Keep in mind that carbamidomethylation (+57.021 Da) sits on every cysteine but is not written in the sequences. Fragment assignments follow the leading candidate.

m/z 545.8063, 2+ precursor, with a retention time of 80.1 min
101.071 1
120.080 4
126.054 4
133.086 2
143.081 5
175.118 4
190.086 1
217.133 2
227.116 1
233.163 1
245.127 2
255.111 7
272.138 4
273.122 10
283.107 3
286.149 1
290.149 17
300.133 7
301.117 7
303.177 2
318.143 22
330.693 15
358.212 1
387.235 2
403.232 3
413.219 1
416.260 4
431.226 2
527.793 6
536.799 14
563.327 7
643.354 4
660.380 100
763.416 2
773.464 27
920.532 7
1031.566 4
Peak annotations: y(1)+ 175.12, y(2)+ 303.18, y(3)+ 416.26, y(4)+ 563.33, y(5)+ 660.38, y(5)++ 330.69, y(6)+ 773.46, y(6)++ 387.24, y(7)+ 920.53, b(2)+ 318.14, b(3)+ 431.23, y(2)-NH3+ 286.15, y(5)-NH3+ 643.35, b(2)-H2O+ 300.13, b(2)-NH3+ 301.12, b(3)-H2O+ 413.22, a(1)+ 143.08, a(2)+ 290.15, a(3)+ 403.23, precursor-H2O++ 536.80, internal PF-CO 217.13, internal PF 245.13, internal FLP 358.21, imm. Q 101.07, imm. F 120.08
Likeliest peptide: [Acetyl]-QFLPFLQR, confident
Theoretical neutral mass: 1089.5971 Da | Precursor error: +0.9 ppm | Intensity explained: 85% | Cleavages seen: 7 of 7 | Organism: Homo sapiens | Precursor neutral mass: 1089.598 Da

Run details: Material from Homo sapiens was analysed. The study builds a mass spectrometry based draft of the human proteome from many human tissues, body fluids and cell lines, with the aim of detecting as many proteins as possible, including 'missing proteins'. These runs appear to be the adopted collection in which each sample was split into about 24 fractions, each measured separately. Digestion protease: trypsin. The peptide ions were fragmented by HCD.